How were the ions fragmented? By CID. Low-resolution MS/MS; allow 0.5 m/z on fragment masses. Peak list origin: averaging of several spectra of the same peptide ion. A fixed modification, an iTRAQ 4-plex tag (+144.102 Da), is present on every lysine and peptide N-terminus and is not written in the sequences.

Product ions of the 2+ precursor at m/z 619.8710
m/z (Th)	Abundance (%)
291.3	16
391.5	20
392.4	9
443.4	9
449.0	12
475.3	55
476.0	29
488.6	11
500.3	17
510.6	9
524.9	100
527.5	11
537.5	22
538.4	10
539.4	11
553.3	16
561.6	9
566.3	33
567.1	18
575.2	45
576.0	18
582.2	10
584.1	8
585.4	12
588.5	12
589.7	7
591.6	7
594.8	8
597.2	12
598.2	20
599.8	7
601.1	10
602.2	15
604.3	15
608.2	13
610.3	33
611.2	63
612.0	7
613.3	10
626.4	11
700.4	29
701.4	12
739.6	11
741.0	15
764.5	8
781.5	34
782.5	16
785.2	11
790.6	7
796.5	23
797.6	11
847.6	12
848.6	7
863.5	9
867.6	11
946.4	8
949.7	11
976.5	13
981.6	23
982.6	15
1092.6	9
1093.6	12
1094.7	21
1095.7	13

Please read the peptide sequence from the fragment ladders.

Since the precursor at m/z 619.8710 has charge 2+, its neutral mass is 1237.727 Da.

The y ions, taken from the C-terminus, build up from water plus a proton (19.018):
y1 291.3: +272.3 = K(+144.10)
y3 539.4: +248.1 = a gap that fits F + T, or M(+15.99) + T (order open)
y4 626.4: +87.0 = S
y5 739.6: +113.2 = L/I
y6 796.5: +56.9 = G
y7 867.6: +71.1 = A
y8 981.6: +114.0 = N
Last y -> MH+ (whole peptide): 257.1 = L/I with the terminal +144.10

The b-ion series, read from the N-terminus, with a start of 1.007 (one proton):
b(n) 443.4: +442.4 = an unread stretch
b(n) 500.3: +56.9 = G
b(n) 700.4: +200.1 = a gap that fits A + E, or C + P, or L/I + S, or T + V (order open)
b(n) 847.6: +147.2 = F
The last b ion falls 373.1 short of MH+ minus water, which corresponds to a gap that fits K(+144.10) + T (order open)

Across the two ladders, b 847.6 to the complement of y 291.3: 100.8 = T

The assignment is INAGLSFTK, and calculation gives its mass as 1237.727 Da. The masses do not tell L from I, so that choice is not read from the ladders.

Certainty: near certain, 99%
Peak assignments:
| m/z | ion |
|---|---|
| 291.3 | y1 +K |
| 539.4 | y3 +FT |
| 626.4 | y4 +S |
| 739.6 | y5 +L |
| 796.5 | y6 +G |
| 867.6 | y7 +A |
| 981.6 | y8 +N |
| 443.4 | b3 +INA |
| 500.3 | b4 +G |
| 700.4 | b6 +LS |
| 847.6 | b7 +F |
| 611.2 | p-H2O^2 |
| 701.4 | b6 M+1 |
| 797.6 | y6 M+1 |
| 848.6 | b7 M+1 |
| 982.6 | y8 M+1 |